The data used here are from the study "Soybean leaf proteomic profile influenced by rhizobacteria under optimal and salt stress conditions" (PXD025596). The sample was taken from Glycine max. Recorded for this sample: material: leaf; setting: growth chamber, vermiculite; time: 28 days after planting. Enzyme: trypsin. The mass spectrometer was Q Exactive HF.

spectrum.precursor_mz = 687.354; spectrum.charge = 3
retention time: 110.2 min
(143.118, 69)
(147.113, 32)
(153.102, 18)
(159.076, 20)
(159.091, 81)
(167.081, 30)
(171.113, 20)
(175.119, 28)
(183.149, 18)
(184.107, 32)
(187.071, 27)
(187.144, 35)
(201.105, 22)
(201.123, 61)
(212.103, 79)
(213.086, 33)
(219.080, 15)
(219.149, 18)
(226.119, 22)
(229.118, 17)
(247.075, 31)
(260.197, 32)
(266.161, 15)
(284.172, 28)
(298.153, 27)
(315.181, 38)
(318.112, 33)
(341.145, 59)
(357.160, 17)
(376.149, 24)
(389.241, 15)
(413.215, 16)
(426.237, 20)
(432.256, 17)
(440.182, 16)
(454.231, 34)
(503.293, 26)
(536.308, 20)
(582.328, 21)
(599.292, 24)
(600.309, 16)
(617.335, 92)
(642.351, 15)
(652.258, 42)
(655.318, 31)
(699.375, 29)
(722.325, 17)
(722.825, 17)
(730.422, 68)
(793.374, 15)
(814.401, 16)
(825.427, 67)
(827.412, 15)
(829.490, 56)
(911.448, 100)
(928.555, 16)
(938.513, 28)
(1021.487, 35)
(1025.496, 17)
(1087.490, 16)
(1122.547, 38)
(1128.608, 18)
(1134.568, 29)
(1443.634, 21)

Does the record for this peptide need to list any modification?
None.

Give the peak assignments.
143.118 a2, 147.113 y1, 153.102 b2-H2O, 159.091 immonium W, 171.113 b2, 260.197 y2, 341.145 internal PQD, 376.149 internal PDY, 389.241 y3, 413.215 b7++, 440.182 internal YFE, 454.231 internal PQDI, 536.308 y4, 652.258 internal PDYFE, 699.375 y5, 814.401 y6, 825.427 b7, 827.412 b14-H2O++, 911.448 y7, 938.513 b8, 1025.496 y8, 1122.547 y9

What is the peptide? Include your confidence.
1. GIWKPQDIPNPDYFEIK, probability 0.99

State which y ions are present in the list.
y1, y2, y3, y4, y5, y6, y7, y8 and y9.

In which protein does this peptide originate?
Calnexin homolog (LOC100810595, A0A0R0K6C1), residues 348 to 364.

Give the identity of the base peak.
Identity of m/z 911.448: y7 - the last 7 residues (PDYFEIK), charge 1+.

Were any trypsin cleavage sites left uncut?
Missed cleavages: none.